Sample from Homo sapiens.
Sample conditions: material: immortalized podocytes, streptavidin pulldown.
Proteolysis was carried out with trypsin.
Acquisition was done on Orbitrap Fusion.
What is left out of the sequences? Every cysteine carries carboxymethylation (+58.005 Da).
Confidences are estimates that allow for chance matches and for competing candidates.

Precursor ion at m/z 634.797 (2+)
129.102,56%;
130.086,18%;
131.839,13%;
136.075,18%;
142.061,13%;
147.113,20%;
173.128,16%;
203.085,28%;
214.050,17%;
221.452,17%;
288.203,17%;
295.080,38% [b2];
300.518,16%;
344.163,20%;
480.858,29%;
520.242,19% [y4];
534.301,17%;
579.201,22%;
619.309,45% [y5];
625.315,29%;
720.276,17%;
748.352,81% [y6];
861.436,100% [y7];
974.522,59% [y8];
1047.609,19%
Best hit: M[Oxidation]M[Oxidation]ILEVDETR (99%)
Molecular formula: C51H89N13O20S2
Monoisotopic mass: 1267.5788 Da
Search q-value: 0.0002
Protein match: Protein diaphanous homolog 3 (DIAPH3, Q9NSV4)
Location: 739-748
Species: Homo sapiens
Observed mass: 1267.579 Da